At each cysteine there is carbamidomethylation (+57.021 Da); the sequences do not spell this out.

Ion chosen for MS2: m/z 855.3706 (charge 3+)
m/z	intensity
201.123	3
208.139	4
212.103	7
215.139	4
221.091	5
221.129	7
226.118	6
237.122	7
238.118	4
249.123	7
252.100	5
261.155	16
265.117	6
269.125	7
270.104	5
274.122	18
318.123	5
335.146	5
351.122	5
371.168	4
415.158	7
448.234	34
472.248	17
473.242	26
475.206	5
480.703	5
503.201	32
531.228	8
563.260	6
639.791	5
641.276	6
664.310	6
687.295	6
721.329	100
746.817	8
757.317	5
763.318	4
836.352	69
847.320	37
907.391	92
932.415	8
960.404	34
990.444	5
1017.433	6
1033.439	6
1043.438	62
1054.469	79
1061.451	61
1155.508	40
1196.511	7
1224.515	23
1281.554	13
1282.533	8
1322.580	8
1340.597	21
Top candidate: RGCEPSCLTYGQTFADGTDLCR
Certainty: 0.99
Modified residues: only the fixed ones | Formula: C104H162N32O38S3 | Calculated monoisotopic mass: 2563.0890 Da | Mass error: +0.4 ppm | Backbone bonds with an ion: 16 of 21 | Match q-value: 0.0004 | Taxon: Homo sapiens | Observed mass: 2563.090 Da | Residues the ladder does not order: R1-E4, P5-S6, C21-R22
Annotation: int LT at 215.139 | int YG at 221.091 | int TF-CO at 221.129 | int TY-CO at 237.122 | int TF at 249.123 | b4(2+) at 252.100 | int TY at 265.117 | int CL at 274.122 | y2-NH3 at 318.123 | y2 at 335.146 | b7-H2O(2+) at 415.158 | y3 at 448.234 | a4 at 475.206 | b8(2+) at 480.703 | b4 at 503.201 | b9(2+) at 531.228 | y4 at 563.260 | b11(2+) at 641.276 | y5 at 664.310 | b6 at 687.295 | y6 at 721.329 | b13-H2O(2+) at 746.817 | y7 at 836.352 | b7 at 847.320 | y8 at 907.391 | b8 at 960.404 | b9-H2O at 1043.438 | y9 at 1054.469 | b9 at 1061.451 | y10 at 1155.508 | a10 at 1196.511 | b10 at 1224.515 | b11 at 1281.554 | y12-H2O at 1322.580 | y12 at 1340.597

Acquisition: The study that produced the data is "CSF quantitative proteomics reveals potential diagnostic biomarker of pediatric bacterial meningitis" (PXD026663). The sample was obtained from Homo sapiens. Protein digestion was performed with trypsin. MS used: Q Exactive. Fragment m/z values are singly charged equivalents where a charge could be assigned, and as recorded otherwise.